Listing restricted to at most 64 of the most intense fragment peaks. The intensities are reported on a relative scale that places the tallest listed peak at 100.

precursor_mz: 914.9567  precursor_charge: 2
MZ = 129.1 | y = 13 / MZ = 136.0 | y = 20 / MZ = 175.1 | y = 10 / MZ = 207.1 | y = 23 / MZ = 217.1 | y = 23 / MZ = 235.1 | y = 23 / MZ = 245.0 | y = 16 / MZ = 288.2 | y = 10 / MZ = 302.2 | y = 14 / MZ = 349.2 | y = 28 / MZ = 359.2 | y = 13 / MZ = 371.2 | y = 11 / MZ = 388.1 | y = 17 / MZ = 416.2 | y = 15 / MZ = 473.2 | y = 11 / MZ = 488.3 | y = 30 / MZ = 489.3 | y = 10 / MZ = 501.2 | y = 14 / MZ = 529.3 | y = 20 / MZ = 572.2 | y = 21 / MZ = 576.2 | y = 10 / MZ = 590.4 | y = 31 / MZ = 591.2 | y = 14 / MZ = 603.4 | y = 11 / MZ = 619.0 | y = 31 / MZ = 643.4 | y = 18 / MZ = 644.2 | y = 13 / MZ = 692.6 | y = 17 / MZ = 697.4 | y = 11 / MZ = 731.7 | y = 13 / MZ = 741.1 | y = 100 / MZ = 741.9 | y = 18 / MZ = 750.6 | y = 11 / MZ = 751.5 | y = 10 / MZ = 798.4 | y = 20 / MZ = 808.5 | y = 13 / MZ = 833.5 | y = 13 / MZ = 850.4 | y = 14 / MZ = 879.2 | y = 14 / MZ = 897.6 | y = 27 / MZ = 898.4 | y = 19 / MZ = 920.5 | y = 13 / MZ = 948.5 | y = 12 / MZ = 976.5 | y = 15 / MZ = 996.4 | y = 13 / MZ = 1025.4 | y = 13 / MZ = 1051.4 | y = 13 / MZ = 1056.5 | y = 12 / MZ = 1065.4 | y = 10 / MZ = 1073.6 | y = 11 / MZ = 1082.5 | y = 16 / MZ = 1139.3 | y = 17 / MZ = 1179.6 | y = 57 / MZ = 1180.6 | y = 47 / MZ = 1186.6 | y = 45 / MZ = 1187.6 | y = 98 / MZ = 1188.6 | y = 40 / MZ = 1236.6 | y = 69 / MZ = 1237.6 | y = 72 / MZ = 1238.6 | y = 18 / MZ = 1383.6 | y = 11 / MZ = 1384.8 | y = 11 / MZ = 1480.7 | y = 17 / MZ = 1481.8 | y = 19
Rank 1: AYNPFGPGQFFDLSIR
P(correct): 99%
Modified residues: none
Molecular formula: C87H121N21O23
Monoisotopic mass: 1827.8944 Da
Error: +2.4 ppm
Bond coverage: 12 of 15
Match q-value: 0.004
Measured neutral mass: 1827.899 Da
Termini: one end was not made by the enzyme
Residues the ladder does not order: A1-Y2, G8-Q9, L13-S14
Peak assignments: {"175.1": "y1", "288.2": "y2", "488.3": "y4", "603.4": "y5", "750.6": "y6", "897.6": "y7", "1082.5": "y9", "1179.6": "y10", "590.4": "y10²⁺", "1236.6": "y11", "619.0": "y11²⁺", "1383.6": "y12", "692.6": "y12²⁺", "1480.7": "y13", "741.1": "y13²⁺", "235.1": "b2", "349.2": "b3", "217.1": "b2-H2O", "576.2": "b5-NH3", "207.1": "a2", "136.0": "immonium Y", "489.3": "y4 13C", "1180.6": "y10 13C", "1384.8": "y12 13C"}

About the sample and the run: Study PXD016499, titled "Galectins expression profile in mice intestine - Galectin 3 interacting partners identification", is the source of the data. Species sampled: Mus musculus. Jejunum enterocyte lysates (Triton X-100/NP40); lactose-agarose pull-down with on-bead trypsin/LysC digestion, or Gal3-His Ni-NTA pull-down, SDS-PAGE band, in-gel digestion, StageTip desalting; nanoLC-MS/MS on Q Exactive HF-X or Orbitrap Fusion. Experimental condition: strain: C57BL/6; material: jejunum enterocytes. Peptides were produced with trypsin as the protease. Acquired with HCD fragmentation. Fragments were measured at unit resolution, so match them within 0.5 m/z.